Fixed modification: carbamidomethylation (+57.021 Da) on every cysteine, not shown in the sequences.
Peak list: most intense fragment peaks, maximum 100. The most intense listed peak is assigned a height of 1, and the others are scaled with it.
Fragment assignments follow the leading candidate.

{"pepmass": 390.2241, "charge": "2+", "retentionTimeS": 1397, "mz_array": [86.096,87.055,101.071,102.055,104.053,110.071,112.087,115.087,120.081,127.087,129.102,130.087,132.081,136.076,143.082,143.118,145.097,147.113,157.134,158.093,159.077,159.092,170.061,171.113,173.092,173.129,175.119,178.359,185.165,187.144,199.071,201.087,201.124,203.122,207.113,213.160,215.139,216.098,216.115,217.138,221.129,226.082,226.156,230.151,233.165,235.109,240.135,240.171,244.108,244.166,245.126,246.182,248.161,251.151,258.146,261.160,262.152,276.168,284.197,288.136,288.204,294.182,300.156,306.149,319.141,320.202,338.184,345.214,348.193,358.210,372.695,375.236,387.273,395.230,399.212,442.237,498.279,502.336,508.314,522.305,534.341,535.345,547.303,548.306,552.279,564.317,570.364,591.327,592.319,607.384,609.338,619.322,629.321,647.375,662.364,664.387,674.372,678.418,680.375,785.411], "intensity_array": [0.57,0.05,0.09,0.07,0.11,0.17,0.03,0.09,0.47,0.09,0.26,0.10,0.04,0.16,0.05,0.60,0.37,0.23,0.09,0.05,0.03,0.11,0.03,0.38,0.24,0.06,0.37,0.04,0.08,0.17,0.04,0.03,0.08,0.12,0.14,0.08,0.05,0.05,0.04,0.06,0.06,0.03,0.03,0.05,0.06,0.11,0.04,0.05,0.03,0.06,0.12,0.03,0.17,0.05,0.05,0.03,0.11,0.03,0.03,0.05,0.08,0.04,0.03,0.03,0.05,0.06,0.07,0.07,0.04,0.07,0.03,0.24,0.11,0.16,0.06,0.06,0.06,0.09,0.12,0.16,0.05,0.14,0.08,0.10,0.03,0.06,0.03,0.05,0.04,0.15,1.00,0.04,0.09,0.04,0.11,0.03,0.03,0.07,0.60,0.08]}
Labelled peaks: 175.119 y1 +R, 262.152 y2 +S, 375.236 y3 +L, 522.305 y4 +F, 609.338 y5 +S, 680.375 y6 +A, 171.113 b2 +VA, 258.146 b3 +S, 158.093 y1-NH3, 245.126 y2-NH3, 358.210 y3-NH3, 591.327 y5-H2O, 662.364 y6-H2O, 240.135 b3-H2O, 143.118 a2, 230.151 a3, 159.077 internal-AS, 173.129 internal-LS-CO, 201.124 internal-LS, 207.113 internal-SF-CO, 233.165 internal-FL-CO, 235.109 internal-SF, 261.160 internal-FL, 288.136 internal-ASF-H2O, 306.149 internal-ASF, 348.193 internal-SFL, 86.096 imm(L/I), 112.087 imm(R-NH3), 120.081 imm(F)
Proposed peptides: {"VASFLSR": "99%"}
Formula: C35H58N10O10
Calculated monoisotopic mass: 778.4337 Da
Precursor mass error: -0.1 ppm
Share of listed intensity explained: 50%
Backbone bonds with an ion: 6 of 6
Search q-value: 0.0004

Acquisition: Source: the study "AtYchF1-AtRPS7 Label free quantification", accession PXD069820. The sample was obtained from Arabidopsis thaliana. Sample details: material: whole seedlings; time: 11 days old. Digestion was done with trypsin. Peptides were fragmented with HCD and the spectra were recorded on Orbitrap Fusion Lumos.